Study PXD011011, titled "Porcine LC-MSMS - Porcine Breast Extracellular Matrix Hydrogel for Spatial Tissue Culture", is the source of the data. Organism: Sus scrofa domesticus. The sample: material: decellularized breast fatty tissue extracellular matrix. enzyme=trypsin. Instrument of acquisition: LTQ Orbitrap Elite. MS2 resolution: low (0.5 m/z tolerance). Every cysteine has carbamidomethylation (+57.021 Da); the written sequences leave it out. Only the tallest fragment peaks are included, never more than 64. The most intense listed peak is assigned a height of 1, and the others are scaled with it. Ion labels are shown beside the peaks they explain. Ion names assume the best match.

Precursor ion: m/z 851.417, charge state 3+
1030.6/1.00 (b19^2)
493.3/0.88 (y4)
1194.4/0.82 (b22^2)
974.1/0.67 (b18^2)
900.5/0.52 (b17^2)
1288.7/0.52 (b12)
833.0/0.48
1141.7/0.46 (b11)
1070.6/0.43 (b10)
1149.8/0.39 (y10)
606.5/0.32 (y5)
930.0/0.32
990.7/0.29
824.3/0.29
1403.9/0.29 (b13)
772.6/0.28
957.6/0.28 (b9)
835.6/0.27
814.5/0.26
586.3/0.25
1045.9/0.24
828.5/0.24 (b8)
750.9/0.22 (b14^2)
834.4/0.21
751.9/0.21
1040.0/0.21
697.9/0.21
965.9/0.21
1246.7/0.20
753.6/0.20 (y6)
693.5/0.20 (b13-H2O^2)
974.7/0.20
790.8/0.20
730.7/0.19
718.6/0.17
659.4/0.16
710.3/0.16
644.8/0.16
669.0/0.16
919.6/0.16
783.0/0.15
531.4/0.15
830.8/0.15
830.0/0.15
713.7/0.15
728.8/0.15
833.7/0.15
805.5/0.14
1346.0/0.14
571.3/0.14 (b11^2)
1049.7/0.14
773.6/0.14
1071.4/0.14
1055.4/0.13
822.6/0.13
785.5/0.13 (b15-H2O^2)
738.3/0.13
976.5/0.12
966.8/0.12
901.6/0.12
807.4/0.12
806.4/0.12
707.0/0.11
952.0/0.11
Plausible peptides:
  AADQAELEEIAFDPSLVFIPTEF, 99%
Modifications: none
Formula: C118H174N24O39
Calculated mass: 2551.2370 Da
Cleavages seen: 11 of 22
Precursor neutral mass: 2551.229 Da
Specificity: one end was not made by the enzyme
Stretches of unproven order: A1-E8, S15-V17, P20-E22